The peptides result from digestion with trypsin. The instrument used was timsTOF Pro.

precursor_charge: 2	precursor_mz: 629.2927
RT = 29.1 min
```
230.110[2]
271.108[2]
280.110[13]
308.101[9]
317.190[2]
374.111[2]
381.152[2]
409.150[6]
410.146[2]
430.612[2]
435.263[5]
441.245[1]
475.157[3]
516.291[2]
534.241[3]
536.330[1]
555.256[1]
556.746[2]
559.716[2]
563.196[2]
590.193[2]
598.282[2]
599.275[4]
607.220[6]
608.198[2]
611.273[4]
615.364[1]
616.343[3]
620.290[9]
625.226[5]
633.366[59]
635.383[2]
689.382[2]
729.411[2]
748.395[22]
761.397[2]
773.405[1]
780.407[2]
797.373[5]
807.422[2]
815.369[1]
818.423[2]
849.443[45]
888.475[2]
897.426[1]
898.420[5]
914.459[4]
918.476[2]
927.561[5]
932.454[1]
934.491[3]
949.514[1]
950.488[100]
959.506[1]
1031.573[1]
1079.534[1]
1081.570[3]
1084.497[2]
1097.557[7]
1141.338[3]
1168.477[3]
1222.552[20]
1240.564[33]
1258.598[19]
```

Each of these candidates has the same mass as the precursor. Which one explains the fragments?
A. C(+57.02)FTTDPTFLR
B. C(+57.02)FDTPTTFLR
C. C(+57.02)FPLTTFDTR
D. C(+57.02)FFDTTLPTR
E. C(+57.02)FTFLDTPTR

Choice A (C(+57.02)FTTDPTFLR).

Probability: 99%
Fragment assignments:
a2 280.110
b2 308.101
y5 2+ 317.190
a3 381.152
b3 409.150
y3 435.263
b5-H2O 607.220
y5-H2O 615.364
y5-NH3 616.343
precursor-H2O 2+ 620.290
b5 625.226
y5 633.366
y6 748.395
y7 849.443
y8 950.488
y9-H2O 1079.534
y9 1097.557